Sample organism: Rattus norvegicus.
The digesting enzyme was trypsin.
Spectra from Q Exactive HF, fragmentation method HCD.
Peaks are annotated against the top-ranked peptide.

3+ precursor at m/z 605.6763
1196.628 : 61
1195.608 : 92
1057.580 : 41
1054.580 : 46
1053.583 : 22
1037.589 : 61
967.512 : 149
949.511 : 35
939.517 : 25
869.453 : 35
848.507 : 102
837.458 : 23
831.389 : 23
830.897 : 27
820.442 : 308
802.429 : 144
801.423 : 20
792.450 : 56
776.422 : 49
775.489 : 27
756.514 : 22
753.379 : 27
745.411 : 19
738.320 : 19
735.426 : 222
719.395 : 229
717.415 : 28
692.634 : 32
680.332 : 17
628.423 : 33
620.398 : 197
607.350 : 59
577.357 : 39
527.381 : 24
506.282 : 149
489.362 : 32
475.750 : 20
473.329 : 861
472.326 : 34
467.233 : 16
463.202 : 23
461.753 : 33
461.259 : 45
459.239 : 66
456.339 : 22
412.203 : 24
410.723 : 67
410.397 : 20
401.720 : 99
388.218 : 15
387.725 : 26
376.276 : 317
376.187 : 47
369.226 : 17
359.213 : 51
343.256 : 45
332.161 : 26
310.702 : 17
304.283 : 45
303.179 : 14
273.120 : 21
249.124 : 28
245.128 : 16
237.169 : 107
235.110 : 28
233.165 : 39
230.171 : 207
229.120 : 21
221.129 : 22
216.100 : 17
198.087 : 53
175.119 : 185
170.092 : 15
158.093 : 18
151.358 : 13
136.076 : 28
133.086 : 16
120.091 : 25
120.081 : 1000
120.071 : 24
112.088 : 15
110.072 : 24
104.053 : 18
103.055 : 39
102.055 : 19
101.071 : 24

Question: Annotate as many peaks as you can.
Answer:
| m/z | ion |
|---|---|
| 120.081 | imm(F) |
| 473.329 | y2 |
| 376.276 | y1 |
| 820.442 | b5 |
| 719.395 | b4 |
| 735.426 | y4 |
| 230.171 | whole tag |
| 620.398 | y3 |
| 506.282 | b2 |
| 967.512 | b6 |
| 802.429 | b5-H2O |
| 237.169 | y2++ |
| 848.507 | y5 |
| 792.450 | a5 |
| 198.087 | internal-NT-H2O |
| 359.213 | b1 |
| 376.187 | internal-FID |
| 577.357 | a3 |
| 717.415 | y4-H2O |
| 249.124 | internal-TF |
| 939.517 | a6 |
| 221.129 | internal-TF-CO |
| 229.120 | internal-ID |
| 102.055 | imm(E) |
| 216.100 | internal-NT |
| 310.702 | y3++ |
| 245.128 | internal-FP |

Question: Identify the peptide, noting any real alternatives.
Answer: {"(+229.16)-EFVNTFIDFPK(+229.16)": "high, 99%"}

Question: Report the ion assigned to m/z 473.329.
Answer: The m/z 473.329 peak is y2, meaning the last 2 residues (PK), charge 1+.